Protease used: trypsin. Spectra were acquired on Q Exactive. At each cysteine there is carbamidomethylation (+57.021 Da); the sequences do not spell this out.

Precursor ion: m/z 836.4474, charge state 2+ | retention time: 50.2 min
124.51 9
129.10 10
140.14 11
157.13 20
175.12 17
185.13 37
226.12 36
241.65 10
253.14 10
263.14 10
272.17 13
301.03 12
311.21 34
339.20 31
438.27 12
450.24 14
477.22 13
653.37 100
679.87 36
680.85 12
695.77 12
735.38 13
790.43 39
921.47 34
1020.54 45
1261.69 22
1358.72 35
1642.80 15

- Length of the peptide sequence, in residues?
  Length: 16 residues.

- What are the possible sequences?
  1. LAEPGAIVMHPGPINR	near certain, 99%

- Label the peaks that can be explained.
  [(157.13, "a2"), (175.12, "y1"), (185.13, "b2"), (226.12, "PGA internal"), (339.20, "PGAI internal"), (438.27, "PGAIV internal"), (450.24, "b5-H2O"), (653.37, "y6"), (679.87, "y13 2+"), (735.38, "y14-H2O 2+"), (790.43, "y7"), (921.47, "y8"), (1020.54, "y9"), (1261.69, "y12"), (1358.72, "y13")]

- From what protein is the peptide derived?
  Aspartate carbamoyltransferase (pyrB, A0A0K2GFI1), residues 253 to 268.

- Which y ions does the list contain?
  y1, y6, y7, y8, y9, y12 and y13.

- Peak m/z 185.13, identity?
  m/z 185.13 is labelled b2, which refers to the first 2 residues (LA), charge 1+.

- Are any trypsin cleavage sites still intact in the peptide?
  Count: 0.